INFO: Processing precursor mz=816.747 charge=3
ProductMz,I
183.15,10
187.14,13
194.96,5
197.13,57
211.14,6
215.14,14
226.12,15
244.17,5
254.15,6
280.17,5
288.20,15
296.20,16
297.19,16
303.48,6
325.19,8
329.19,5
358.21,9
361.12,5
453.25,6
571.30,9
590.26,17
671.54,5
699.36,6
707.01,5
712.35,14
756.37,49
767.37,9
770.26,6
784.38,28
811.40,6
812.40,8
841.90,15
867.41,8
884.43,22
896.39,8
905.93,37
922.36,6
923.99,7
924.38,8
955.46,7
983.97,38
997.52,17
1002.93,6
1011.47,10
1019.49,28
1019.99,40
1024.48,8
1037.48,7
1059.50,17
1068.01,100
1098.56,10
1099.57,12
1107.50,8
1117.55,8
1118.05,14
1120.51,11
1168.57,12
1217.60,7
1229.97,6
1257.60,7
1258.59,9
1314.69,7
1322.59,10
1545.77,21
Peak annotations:
187.14 a2+
197.13 b2-H2O+
215.14 b2+
226.12 int(PAG)
296.20 b3-H2O+
325.19 int(VPAG)
329.19 y3+
453.25 int(PAGVQ)
571.30 y6+
590.26 int(PAGVQD(na))
699.36 y7+
712.35 y21+++
756.37 y8+
841.90 y16++
867.41 y9-NH3+
884.43 y9+
905.93 y17++
955.46 y18++
983.97 y19++
997.52 y10+
1019.49 y20++
1019.99 y20++ isotope
1059.50 y21-NH3++
1068.01 y21++
1098.56 y11+
1099.57 y11+ isotope
1117.55 y22++
1118.05 y22++ isotope
1545.77 y15+
Peptide candidates:
1) ITVPAGVQDGNYLTLQGQGNAGPR, carrying a sodium ion in place of a proton (+21.982 Da) at an undetermined site - 0.90
Taxon: Chlorobaculum tepidum | Neutral mass: 2447.219 Da

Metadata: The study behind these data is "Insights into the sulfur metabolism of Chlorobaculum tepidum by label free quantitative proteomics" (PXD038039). This sample is of Chlorobaculum tepidum TLS origin. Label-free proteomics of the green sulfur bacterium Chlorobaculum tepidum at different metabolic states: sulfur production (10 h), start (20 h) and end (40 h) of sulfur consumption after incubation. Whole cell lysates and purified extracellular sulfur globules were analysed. Conditions of this sample: material: whole cell lysate; time: 40 hours post incubation. Proteins were proteolysed with trypsin. Method used for fragmentation: HCD.